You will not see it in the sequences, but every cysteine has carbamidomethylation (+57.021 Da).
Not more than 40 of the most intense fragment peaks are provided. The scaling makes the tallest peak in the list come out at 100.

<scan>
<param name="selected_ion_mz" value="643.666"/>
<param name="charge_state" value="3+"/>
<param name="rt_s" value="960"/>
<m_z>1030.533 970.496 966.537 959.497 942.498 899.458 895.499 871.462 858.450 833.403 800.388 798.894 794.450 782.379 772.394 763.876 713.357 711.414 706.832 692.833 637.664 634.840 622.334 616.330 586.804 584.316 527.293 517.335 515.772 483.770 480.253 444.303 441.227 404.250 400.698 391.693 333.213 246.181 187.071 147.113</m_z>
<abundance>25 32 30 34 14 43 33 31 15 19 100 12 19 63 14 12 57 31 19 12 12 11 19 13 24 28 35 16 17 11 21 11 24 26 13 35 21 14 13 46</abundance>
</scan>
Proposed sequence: RIAGEGESVATM(ox)GHLASVK
Assignment confidence: 99%
Runners-up: n/a
PTMs: oxidation on M12; Elemental formula: C80H137N25O28S; Theoretical neutral mass: 1927.9786 Da; Bonds covered: 13 of 18; Measured neutral mass: 1927.976 Da
Peak assignments:
* 147.113 = y(1)
* 187.071 = internal-GE
* 246.181 = y(2)
* 333.213 = y(3)
* 391.693 = b(8)-H2O²⁺
* 400.698 = b(8)²⁺
* 404.250 = y(4)
* 441.227 = b(9)-H2O²⁺
* 480.253 = y(9)²⁺
* 483.770 = y(10)-CH4SO²⁺
* 515.772 = y(10)²⁺
* 517.335 = y(5)
* 527.293 = b(5)
* 584.316 = b(6)
* 622.334 = precursor-CH4SO³⁺
* 637.664 = precursor-H2O³⁺
* 706.832 = b(14)²⁺
* 711.414 = y(7)
* 713.357 = b(7)
* 772.394 = a(8)
* 782.379 = b(8)-H2O
* 794.450 = y(8)-CH4SO
* 798.894 = b(16)²⁺
* 800.388 = b(8)
* 833.403 = b(17)-H2O²⁺
* 858.450 = y(8)
* 871.462 = a(9)
* 895.499 = y(9)-CH4SO
* 899.458 = b(9)
* 942.498 = a(10)
* 959.497 = y(9)
* 966.537 = y(10)-CH4SO
* 970.496 = b(10)
* 1030.533 = y(10)

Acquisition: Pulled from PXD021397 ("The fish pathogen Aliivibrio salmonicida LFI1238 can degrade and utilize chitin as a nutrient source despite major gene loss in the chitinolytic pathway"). Biological source: Aliivibrio salmonicida LFI1238. Conditions of this sample: strain: LFI1238; medium: minimal medium with 1% beta-chitin as sole carbon source; time: mid-exponential phase. Digestion protease: trypsin. The instrument was Q Exactive, and the fragmentation method was HCD.